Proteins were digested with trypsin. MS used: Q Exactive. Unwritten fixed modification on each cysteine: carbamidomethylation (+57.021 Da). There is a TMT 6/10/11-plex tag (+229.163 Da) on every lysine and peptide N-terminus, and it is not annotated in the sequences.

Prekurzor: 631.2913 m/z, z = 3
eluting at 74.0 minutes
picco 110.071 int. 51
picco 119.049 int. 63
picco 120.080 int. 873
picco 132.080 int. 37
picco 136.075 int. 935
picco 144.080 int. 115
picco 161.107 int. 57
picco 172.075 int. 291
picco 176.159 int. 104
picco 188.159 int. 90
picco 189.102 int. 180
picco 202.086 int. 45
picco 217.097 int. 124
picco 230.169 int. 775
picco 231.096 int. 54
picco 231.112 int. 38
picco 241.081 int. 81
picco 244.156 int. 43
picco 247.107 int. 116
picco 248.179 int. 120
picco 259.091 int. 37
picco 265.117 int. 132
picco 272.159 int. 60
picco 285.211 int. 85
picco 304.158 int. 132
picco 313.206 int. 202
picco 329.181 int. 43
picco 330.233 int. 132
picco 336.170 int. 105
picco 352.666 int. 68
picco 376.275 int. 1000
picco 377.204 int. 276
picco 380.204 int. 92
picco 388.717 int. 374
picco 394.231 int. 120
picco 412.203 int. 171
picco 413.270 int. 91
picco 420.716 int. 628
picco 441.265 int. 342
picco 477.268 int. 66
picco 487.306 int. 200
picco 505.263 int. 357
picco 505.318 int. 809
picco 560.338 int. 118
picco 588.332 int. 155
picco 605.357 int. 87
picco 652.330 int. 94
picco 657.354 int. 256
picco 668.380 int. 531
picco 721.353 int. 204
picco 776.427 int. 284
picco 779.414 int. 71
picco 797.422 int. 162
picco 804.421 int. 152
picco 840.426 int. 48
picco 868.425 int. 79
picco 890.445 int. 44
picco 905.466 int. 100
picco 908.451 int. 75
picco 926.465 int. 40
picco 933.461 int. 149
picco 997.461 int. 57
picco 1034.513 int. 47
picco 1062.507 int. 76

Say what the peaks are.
{"y1": 376.275, "immonium Y": 136.075, "immonium F": 120.080, "y2": 505.318, "tag ion": 230.169, "y3": 668.380, "b2": 505.263, "b2-CH4SO": 441.265, "b1": 377.204, "b4-H3PO4": 721.353, "y2-H2O": 487.306, "y4": 797.422, "b3-CH4SO": 588.332, "b3": 652.330, "internal-EE-H2O": 241.081, "b5-H3PO4": 868.425, "y5-H2O": 908.451, "y4-H2O": 779.414, "a2": 477.268, "b6-H3PO4": 997.461, "internal-EE-CO": 231.096, "y2-H2O²⁺": 244.156, "y5": 926.465, "internal-EE": 259.091}

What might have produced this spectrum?
M[Oxidation]QFS[Phospho]FEEYEK [99%]

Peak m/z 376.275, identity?
The peak at m/z 376.275 belongs to y1, i.e. the last residue (K), charge 1+.